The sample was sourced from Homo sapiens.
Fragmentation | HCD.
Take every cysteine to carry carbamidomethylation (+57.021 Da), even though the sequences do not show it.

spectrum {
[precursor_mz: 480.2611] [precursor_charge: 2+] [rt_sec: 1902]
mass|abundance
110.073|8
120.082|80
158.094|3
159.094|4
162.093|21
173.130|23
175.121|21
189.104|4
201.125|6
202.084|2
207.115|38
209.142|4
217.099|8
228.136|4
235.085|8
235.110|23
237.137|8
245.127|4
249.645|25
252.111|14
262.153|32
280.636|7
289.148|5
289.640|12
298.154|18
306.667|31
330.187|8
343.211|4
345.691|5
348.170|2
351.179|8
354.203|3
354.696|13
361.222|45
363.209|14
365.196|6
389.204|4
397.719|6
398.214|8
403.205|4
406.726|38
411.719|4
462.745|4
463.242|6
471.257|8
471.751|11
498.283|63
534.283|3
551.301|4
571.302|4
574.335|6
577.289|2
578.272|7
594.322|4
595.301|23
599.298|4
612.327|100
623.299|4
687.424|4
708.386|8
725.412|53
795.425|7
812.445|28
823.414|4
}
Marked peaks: 175.121 = y(1) +R, 262.153 = y(2) +S, 361.222 = y(3) +V, 498.283 = y(4) +H, 249.645 = y(4) 2+, 612.327 = y(5) +N, 306.667 = y(5) 2+, 725.412 = y(6) +I, 363.209 = y(6) 2+, 812.445 = y(7) +S, 406.726 = y(7) 2+, 235.110 = b(2) +FS, 599.298 = b(5) +INH, 158.094 = y(1)-NH3, 245.127 = y(2)-NH3, 343.211 = y(3)-H2O, 594.322 = y(5)-H2O, 595.301 = y(5)-NH3, 298.154 = y(5)-NH3 2+, 708.386 = y(6)-NH3, 354.203 = y(6)-H2O 2+, 354.696 = y(6)-NH3 2+, 795.425 = y(7)-NH3, 397.719 = y(7)-H2O 2+, 398.214 = y(7)-NH3 2+, 217.099 = b(2)-H2O, 330.187 = b(3)-H2O, 207.115 = a(2), 571.302 = a(5), 471.257 = precursor-H2O 2+, 471.751 = precursor-NH3 2+, 173.130 = int. SI-CO, 201.125 = int. SI, 209.142 = int. HV-CO, 228.136 = int. IN, 237.137 = int. HV, 252.111 = int. NH, 351.179 = int. NHV, 365.196 = int. INH, 110.073 = H immonium, 120.082 = F immonium
Match: FSINHVSR
Posterior probability: 99%
Modified residues: none | Precursor error: +9.6 ppm | Taxon: Homo sapiens